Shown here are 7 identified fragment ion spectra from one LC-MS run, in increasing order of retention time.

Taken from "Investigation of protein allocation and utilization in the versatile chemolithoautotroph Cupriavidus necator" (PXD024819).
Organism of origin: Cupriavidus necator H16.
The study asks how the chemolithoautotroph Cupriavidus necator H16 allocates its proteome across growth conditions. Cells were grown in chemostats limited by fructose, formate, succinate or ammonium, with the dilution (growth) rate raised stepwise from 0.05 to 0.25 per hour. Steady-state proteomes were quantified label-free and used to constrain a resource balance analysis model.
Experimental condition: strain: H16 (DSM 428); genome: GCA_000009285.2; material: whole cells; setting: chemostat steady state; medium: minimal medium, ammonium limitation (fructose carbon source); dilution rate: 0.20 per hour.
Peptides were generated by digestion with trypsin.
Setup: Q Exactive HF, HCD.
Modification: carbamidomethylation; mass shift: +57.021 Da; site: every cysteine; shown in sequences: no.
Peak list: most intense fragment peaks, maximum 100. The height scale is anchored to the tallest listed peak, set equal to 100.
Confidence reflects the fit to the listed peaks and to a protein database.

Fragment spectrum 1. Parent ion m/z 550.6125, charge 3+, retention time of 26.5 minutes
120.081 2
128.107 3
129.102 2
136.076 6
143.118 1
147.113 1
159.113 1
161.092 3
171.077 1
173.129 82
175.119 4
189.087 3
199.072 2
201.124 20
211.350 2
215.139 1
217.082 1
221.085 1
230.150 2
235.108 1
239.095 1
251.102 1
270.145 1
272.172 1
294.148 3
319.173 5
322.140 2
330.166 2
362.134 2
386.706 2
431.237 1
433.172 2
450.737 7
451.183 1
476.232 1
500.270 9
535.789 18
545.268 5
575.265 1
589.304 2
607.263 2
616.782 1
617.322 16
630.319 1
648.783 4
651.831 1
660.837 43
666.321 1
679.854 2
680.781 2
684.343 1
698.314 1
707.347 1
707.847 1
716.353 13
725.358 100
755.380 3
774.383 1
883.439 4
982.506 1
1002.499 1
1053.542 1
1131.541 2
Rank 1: SIESYAVQARPEGSR, 0.99
Backbone bonds with an ion: 10 of 14
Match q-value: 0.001
Precursor neutral mass: 1648.816 Da
Specificity: one end was not made by the enzyme
Assignments: 725.358 is y13^2, 173.129 is a2, 660.837 is y12^2, 201.124 is b2, 535.789 is y10^2, 617.322 is y11^2, 716.353 is y13-H2O^2, 500.270 is y9^2, 450.737 is y8^2, 136.076 is Y immonium, 319.173 is y3, 545.268 is y5, 883.439 is y8-NH3, 175.119 is y1, 189.087 is internal ES-CO, 755.380 is y7-NH3, 330.166 is b3, 386.706 is y7^2, 199.072 is internal ES-H2O, 322.140 is internal SYA, 982.506 is y9-NH3, 217.082 is internal ES, 651.831 is y12-H2O^2, 451.183 is internal ESYA, 251.102 is internal SY, 684.343 is y6-NH3, 235.108 is internal YA, 1053.542 is y10-NH3

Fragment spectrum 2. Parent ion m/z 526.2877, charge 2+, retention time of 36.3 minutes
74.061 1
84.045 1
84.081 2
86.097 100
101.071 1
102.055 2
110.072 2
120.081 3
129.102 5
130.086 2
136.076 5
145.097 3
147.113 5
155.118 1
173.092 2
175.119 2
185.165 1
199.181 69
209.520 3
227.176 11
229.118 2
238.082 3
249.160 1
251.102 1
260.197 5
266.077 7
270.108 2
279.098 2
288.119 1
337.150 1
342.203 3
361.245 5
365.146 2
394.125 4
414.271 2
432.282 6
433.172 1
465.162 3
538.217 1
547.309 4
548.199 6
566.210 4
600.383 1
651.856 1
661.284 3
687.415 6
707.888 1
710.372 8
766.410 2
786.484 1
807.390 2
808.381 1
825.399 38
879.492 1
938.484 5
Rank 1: LIDYDATLK, 0.99
Backbone bonds with an ion: 8 of 8
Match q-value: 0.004
Precursor neutral mass: 1050.561 Da
Specificity: one end was not made by the enzyme
Assignments: 86.097 is L/I immonium, 199.181 is a2, 825.399 is y7, 227.176 is b2, 710.372 is y6, 432.282 is y4, 136.076 is Y immonium, 938.484 is y8, 147.113 is y1, 361.245 is y3, 260.197 is y2, 129.102 is y1-H2O, 394.125 is internal DYD, 547.309 is y5, 465.162 is internal DYDA, 145.097 is internal AT-CO, 342.203 is b3, 173.092 is internal AT, 84.081 is K-NH3 immonium, 807.390 is y7-H2O, 130.086 is y1-NH3, 279.098 is internal DY, 414.271 is y4-H2O, 229.118 is internal ID, 270.108 is internal DAT-H2O, 251.102 is internal DY-CO, 74.061 is T immonium, 288.119 is internal DAT

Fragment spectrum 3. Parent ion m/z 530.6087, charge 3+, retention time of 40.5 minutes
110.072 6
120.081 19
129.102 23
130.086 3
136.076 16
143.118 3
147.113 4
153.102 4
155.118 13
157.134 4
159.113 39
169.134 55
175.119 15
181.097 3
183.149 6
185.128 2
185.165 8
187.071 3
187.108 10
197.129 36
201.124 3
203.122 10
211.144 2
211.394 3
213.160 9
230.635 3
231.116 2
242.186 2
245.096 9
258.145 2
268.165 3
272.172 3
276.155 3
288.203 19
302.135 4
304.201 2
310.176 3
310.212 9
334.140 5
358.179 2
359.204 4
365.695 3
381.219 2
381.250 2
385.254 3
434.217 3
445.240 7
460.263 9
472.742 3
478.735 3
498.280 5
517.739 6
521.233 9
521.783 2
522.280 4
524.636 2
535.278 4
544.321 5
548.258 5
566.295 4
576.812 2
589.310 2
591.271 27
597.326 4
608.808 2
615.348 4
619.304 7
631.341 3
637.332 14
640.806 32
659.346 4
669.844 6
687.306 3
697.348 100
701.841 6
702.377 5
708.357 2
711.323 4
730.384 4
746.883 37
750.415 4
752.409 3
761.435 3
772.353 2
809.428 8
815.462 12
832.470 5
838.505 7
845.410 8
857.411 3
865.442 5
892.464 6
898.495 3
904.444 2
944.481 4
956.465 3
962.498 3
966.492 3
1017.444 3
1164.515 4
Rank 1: PVLVFCAVEDRER, 0.99
Backbone bonds with an ion: 7 of 12
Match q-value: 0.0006
Precursor neutral mass: 1588.804 Da
Assignments: 697.348 is y11^2, 169.134 is a2, 746.883 is y12^2, 197.129 is b2, 640.806 is y10^2, 591.271 is y9^2, 120.081 is F immonium, 175.119 is y1, 310.212 is b3, 460.263 is y3, 213.160 is internal VL, 185.165 is internal VL-CO, 517.739 is y8^2, 1164.515 is y9-NH3, 1017.444 is y8-NH3, 687.306 is y5-NH3, 230.635 is y3^2, 857.411 is y7-NH3, 708.357 is b12^2

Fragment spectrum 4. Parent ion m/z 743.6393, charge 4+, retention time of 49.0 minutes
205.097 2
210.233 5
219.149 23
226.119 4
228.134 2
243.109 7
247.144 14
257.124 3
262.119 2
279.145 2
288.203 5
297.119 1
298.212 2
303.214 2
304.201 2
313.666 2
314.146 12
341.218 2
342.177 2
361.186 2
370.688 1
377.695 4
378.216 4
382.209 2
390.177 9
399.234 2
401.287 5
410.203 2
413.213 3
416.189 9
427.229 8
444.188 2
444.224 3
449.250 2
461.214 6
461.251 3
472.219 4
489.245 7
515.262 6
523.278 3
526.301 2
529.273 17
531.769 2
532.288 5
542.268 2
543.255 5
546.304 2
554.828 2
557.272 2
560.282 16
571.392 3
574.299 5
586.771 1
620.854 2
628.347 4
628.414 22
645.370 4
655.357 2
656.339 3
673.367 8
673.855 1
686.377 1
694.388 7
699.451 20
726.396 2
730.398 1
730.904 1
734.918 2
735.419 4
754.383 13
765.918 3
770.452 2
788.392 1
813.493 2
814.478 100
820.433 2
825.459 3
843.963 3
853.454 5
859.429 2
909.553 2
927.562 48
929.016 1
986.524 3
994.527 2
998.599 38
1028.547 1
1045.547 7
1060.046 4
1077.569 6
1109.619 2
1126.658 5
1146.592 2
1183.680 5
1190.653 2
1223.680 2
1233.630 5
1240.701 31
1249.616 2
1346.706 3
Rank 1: GRSDIPQVM(+15.99)N(+0.98)GLGVAIISTPQGLMTDRK, 0.99
Backbone bonds with an ion: 18 of 27
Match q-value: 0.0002
Precursor neutral mass: 2970.528 Da
Assignments: 529.273 is b5, 754.383 is b7, 416.189 is b4, 427.229 is b8^2, 1045.547 is y9, 853.454 is b8, 1233.630 is y11, 1060.046 is y20^2, 377.695 is b7^2, 1346.706 is y12, 843.963 is y16^2, 825.459 is a8, 986.524 is y19^2, 523.278 is y9^2, 765.918 is y14^2, 313.666 is b6^2, 1146.592 is y10, 303.214 is y2, 382.209 is y6^2, 820.433 is y7, 586.771 is b11^2, 730.904 is y13^2 iso1, 730.398 is y13^2, 929.016 is y18^2, 673.855 is y12^2

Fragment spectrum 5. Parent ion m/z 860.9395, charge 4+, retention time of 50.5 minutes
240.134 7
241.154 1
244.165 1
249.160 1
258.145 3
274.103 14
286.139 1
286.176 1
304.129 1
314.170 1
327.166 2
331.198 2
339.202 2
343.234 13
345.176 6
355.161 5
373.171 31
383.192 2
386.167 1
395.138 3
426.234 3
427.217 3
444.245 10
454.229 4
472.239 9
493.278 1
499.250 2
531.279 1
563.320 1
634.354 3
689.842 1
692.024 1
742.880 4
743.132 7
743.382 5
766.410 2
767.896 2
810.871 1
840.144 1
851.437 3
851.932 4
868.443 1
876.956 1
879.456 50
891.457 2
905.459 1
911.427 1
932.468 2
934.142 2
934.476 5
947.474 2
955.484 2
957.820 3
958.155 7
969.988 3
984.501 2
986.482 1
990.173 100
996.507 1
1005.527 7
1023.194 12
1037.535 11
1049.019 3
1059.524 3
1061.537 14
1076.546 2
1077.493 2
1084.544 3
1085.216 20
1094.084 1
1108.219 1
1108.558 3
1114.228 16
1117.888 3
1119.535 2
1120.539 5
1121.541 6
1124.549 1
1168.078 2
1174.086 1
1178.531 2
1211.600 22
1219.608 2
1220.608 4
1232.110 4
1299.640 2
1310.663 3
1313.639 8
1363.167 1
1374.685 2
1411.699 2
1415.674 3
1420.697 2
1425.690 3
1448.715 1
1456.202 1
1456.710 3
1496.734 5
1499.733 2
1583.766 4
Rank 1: VSADVPAQAVRVESSADPEALRDAIEEAGYPVK with an M+1 precursor, 0.99
Backbone bonds with an ion: 15 of 32
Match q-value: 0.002
Precursor neutral mass: 3439.729 Da (M+1 peak)
Assignments: 990.173 is y28^3, 879.456 is y16^2, 373.171 is b4, 1085.216 is y31^3, 1114.228 is y32^3, 274.103 is internal SAD, 1061.537 is y30^3, 343.234 is y3, 1023.194 is y29^3, 444.245 is a5, 472.239 is b5, 958.155 is y27^3 iso1, 240.134 is b3-H2O, 1005.527 is y9, 345.176 is a4, 934.476 is y26^3 iso1, 355.161 is b4-H2O, 454.229 is b5-H2O, 957.820 is y27^3, 258.145 is b3, 1059.524 is y20^2, 634.354 is y6, 766.410 is y14^2, 934.142 is y26^3, 891.457 is y25^3, 383.192 is internal ADVP, 314.170 is internal EAL, 286.139 is internal ADV, 563.320 is y5, 1174.086 is b23-NH3^2

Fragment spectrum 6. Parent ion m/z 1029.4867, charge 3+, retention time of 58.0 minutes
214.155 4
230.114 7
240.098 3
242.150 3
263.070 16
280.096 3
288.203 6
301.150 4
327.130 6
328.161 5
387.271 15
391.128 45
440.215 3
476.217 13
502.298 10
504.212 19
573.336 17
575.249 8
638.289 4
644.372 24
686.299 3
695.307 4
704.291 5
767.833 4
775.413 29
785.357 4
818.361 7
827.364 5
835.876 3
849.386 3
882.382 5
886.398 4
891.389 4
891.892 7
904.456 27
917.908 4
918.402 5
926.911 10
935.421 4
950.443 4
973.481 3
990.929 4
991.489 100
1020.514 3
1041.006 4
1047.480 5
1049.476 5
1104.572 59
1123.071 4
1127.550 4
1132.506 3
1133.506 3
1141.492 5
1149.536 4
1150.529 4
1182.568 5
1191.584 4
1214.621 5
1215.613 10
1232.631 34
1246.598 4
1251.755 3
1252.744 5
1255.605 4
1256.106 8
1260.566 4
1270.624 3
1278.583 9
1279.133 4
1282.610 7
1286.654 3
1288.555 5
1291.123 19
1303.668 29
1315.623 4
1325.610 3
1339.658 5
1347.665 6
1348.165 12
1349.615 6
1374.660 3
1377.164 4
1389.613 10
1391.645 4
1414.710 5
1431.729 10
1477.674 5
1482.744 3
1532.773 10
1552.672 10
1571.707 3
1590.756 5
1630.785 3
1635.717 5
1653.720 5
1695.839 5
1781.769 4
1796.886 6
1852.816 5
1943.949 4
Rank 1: M(+15.99)DQIAEQTAHFTYTQAQLSEMAADVLR with an M+2 precursor, 0.99
Backbone bonds with an ion: 22 of 26
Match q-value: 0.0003
Precursor neutral mass: 3085.438 Da (M+2 peak)
Assignments: 991.489 is y9, 1104.572 is y10, 391.128 is b3, 1232.631 is y11, 1303.668 is y12, 775.413 is y7, 904.456 is y8, 644.372 is y6, 504.212 is b4, 1291.123 is y23^2, 573.336 is y5, 263.070 is b2, 387.271 is y3, 476.217 is a4, 1348.165 is y24^2 iso1, 1389.613 is b12, 1532.773 is y14, 1215.613 is y11-NH3, 1431.729 is y13, 1552.672 is b13, 502.298 is y4, 926.911 is b16^2, 1256.106 is y22^2 iso1, 575.249 is b5, 230.114 is internal QT, 818.361 is b14-H2O^2, 1282.610 is y23-NH3^2, 891.892 is b15^2 iso1, 288.203 is y2, 1796.886 is y16, 327.130 is b3-CH4SO, 1347.665 is y24^2, 1414.710 is y13-NH3, 1695.839 is y15, 1852.816 is b16, 1288.555 is b11, 1182.568 is y21-NH3^2, 1653.720 is b14, 1047.480 is b18^2, 704.291 is b6, 1635.717 is b14-H2O, 882.382 is b15-H2O^2, 918.402 is b16-NH3^2, 827.364 is b14^2, 1214.621 is y11-H2O, 1141.492 is b10, 328.161 is internal QAQ, 1255.605 is y22^2, 891.389 is b15^2, 1041.006 is y18^2, 301.150 is internal QTA, 1260.566 is a11, 1246.598 is y22-H2O^2, 1943.949 is y17, 917.908 is b16-H2O^2, 214.155 is internal QI-CO, 767.833 is b13-H2O^2, 1781.769 is b15, 695.307 is b12^2, 242.150 is internal QI, 686.299 is b12-H2O^2, 440.215 is b4-CH4SO, 973.481 is y9-H2O, 1325.610 is b12-CH4SO

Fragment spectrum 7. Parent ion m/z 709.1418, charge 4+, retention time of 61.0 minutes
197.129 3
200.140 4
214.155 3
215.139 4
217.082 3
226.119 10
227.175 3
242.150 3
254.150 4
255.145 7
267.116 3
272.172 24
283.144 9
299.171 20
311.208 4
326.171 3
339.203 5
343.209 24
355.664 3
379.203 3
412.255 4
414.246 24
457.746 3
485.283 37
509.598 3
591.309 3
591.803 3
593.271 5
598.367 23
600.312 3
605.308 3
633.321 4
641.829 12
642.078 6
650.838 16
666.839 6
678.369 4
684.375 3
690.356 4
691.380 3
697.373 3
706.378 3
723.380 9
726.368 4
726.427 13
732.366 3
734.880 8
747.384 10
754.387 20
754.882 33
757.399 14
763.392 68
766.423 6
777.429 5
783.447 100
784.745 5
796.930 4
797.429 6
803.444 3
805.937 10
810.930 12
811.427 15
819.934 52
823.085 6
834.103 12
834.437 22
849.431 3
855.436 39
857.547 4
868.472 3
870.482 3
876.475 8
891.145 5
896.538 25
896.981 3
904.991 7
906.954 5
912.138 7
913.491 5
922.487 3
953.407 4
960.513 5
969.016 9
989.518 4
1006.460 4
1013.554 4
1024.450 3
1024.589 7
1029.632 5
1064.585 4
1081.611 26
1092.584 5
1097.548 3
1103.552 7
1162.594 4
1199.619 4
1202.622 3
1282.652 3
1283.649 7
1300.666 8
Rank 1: QVHADLLHVADTPAGLLGQLGQLAAAPR with an M+1 precursor, 0.99
Backbone bonds with an ion: 18 of 27
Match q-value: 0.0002
Precursor neutral mass: 2832.538 Da (M+1 peak)
Assignments: 783.447 is y8, 763.392 is b15^2, 819.934 is b16^2, 485.283 is y5, 754.882 is b15-NH3^2, 1081.611 is y11, 896.538 is y9, 343.209 is y3, 414.246 is y4, 272.172 is y2, 598.367 is y6, 299.171 is internal LGQ, 754.387 is b15-H2O^2, 650.838 is b12^2, 811.427 is b16-NH3^2, 726.427 is y7, 641.829 is b12-H2O^2, 810.930 is b16-H2O^2, 226.119 is internal PAG, 969.016 is b19^2, 734.880 is b14^2, 1300.666 is b12, 876.475 is b17^2, 904.991 is b18^2, 255.145 is y2-NH3, 1283.649 is b12-NH3, 1024.589 is y10, 766.423 is y8-NH3, 777.429 is b7, 339.203 is internal PAGL, 1064.585 is y11-NH3, 726.368 is b14-NH3^2, 1013.554 is b9, 200.140 is a2, 690.356 is b13-H2O^2, 412.255 is internal LLGQ, 1199.619 is b11, 600.312 is b11^2, 1282.652 is b12-H2O, 591.309 is b11-H2O^2, 227.175 is internal LL, 217.082 is internal DT, 457.746 is b8^2, 242.150 is internal QL, 214.155 is internal QL-CO, 591.803 is b11-NH3^2